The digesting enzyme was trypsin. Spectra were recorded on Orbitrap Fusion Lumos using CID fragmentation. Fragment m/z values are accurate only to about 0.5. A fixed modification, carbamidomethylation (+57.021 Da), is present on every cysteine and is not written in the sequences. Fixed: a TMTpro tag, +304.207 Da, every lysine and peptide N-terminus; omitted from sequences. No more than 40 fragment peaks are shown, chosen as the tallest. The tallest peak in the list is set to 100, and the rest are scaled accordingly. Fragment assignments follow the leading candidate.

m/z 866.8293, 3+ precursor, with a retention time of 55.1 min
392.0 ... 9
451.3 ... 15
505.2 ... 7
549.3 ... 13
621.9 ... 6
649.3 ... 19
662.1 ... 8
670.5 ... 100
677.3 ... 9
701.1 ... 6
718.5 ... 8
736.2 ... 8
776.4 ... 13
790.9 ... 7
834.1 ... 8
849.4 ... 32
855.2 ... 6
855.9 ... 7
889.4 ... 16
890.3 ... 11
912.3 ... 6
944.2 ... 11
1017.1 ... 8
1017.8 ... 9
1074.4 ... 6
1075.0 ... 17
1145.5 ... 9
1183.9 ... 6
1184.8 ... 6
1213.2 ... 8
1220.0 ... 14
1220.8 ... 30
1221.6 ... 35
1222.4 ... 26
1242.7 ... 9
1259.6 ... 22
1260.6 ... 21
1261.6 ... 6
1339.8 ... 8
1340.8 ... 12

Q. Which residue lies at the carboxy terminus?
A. K (lysine).

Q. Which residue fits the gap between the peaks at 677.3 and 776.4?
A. The gap is 99.1, which matches valine (V), residue mass 99.1.

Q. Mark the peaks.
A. 451.3 = y1 +K; 1242.7 = y5; 1339.8 = y6 +P; 670.5 = y6(2+); 855.9 = y9(2+) +QQN; 912.3 = y10(2+) +L; 549.3 = b2 +ED; 677.3 = b3 +Q; 776.4 = b4 +V; 889.4 = b5 +L; 1145.5 = b7 +QQ; 1259.6 = b8 +N; 1075.0 = b13(2+); 649.3 = a3; 890.3 = b5 isotope; 1260.6 = b8 isotope

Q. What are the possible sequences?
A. EDQVLQQNPPKFDK, secure